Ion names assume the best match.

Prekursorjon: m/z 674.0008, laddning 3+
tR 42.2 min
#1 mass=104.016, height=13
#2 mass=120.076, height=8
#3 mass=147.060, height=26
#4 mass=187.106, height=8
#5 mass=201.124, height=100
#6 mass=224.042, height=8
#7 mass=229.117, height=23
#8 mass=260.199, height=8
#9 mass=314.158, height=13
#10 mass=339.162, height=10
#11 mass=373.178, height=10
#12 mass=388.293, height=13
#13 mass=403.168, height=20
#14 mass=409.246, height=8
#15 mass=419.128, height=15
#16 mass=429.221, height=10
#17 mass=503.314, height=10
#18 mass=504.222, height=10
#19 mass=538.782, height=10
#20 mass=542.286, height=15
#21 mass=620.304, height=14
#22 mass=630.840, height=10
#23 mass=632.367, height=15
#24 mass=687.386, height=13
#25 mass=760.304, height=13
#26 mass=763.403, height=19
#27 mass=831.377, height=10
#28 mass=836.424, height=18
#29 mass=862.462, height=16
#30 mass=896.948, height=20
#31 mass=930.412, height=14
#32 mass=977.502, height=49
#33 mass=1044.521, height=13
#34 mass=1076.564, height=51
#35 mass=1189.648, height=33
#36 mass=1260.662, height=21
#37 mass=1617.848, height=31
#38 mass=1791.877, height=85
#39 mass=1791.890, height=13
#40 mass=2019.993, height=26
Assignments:
201.12: a2
229.12: b2
260.20: y2
388.29: y3
403.17: b3
503.31: y4
538.78: y9++
630.84: y11++
632.37: y5
687.39: y12++
760.30: b6
763.40: y6
862.46: y7
977.50: y8
1076.56: y9
1189.65: y10
1260.66: y11
1617.85: y14
1791.89: y15
2019.99: p
Best hit: DLC(pam)DELALVDVMEDKLK
Posterior probability: 0.99
Lower-ranked matches: none
Formula: C86H146N20O31S2; Share of listed intensity explained: 60%; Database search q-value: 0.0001; Protein: L-lactate dehydrogenase (ldha, A0A8C4EFY2); Residues: 51-67; Observed mass: 2018.981 Da

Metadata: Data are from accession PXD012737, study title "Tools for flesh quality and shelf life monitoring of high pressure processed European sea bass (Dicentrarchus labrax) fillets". The sample originates from Dicentrarchus labrax. Myofibrillar (Tris/DTT/SDS) or sarcoplasmic (Tris) muscle extracts, acrylamide alkylation, short-GeLC in-gel trypsin digestion, C18 cleanup; nanoLC ChromXP C18 45 min gradient, TripleTOF 5600, IDA library of pooled mixture then SWATH per pool. Sample conditions: run type: pooled QC. Digestion enzyme: trypsin. The experiment used TripleTOF 5600 as its mass spectrometer.